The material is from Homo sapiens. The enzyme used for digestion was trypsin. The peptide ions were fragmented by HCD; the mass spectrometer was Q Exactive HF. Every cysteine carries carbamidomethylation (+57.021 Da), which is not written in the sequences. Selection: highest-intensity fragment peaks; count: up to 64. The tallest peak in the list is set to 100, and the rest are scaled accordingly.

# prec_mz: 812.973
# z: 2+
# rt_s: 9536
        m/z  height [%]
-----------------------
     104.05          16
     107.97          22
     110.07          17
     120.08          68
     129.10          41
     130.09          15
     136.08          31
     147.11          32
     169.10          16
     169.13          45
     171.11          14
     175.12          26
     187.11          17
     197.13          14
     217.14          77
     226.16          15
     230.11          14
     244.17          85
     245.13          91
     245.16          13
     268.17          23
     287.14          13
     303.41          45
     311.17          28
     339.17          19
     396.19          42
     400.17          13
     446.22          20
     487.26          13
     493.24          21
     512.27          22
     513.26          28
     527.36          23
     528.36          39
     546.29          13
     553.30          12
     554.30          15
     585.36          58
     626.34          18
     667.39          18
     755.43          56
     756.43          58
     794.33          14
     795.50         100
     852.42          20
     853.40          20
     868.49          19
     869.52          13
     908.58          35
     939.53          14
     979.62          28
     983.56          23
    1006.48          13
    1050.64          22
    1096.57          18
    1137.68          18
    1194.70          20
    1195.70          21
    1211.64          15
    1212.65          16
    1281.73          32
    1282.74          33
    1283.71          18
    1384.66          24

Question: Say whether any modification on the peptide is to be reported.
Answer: No, there is none to report.

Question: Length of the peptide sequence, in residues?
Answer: 16 amino acid residues.

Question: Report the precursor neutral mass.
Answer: It comes to 1623.931 Da, via (m/z − 1.00728) × 2.

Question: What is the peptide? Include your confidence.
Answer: LMVSGSAALPLPVLEK
Probability: 99%

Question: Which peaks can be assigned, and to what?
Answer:
795.50	y7
245.13	b2
217.14	a2
756.43	y15 2+
585.36	y5
129.10	y1-H2O
908.58	y8
1282.74	y13 13C
147.11	y1
1281.73	y13
979.62	y9
1050.64	y10
1194.70	y12
1137.68	y11
104.05	Imm-M
130.09	y1-NH3
230.11	internal SAA

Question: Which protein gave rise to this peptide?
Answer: Malonate--CoA ligase ACSF3, mitochondrial (ACSF3, Q4G176), residues 327 to 342.

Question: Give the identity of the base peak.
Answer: The identity of the m/z 795.50 peak is y7: the last 7 residues (PLPVLEK), charge 1+.

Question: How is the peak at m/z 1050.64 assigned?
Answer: The ion observed at m/z 1050.64 is y10. It represents the last 10 residues (AALPLPVLEK), charge 1+.

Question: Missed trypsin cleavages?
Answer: None were missed.